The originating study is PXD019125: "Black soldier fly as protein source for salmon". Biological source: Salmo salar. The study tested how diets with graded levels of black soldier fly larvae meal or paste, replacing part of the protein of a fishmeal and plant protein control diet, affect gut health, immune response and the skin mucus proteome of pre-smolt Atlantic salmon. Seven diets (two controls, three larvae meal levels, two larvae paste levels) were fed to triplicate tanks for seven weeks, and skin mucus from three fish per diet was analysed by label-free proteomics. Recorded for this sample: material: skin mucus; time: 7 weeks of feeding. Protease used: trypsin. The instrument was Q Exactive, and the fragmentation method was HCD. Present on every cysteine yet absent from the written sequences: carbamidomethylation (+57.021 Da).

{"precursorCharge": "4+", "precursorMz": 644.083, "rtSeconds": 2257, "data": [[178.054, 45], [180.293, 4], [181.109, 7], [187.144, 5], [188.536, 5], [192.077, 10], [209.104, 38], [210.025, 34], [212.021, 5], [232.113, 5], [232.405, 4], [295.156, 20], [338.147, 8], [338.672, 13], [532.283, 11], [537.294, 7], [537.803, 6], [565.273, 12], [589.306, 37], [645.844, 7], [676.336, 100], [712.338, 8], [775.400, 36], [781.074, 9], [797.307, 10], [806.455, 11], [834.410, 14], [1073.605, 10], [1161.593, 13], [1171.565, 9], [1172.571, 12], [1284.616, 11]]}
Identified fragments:
- a2, 181.109
- b2, 209.104
- y6++, 295.156
- b3, 338.147
- y7++, 338.672
- y5, 532.283
- b6, 565.273
- y6, 589.306
- y7, 676.336
- b7, 712.338
- y8, 775.400
- b16-H2O++, 834.410
- y12, 1161.593
- b11, 1171.565
- b11 13C, 1172.571
Candidates, best first:
* AHEGGIFSLCVLKDGTLVSGGGKDR [fairly confident]
Modifications: only the fixed ones | Explained intensity: 64% | Bond coverage: 10 of 24 | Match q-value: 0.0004 | Observed mass: 2572.303 Da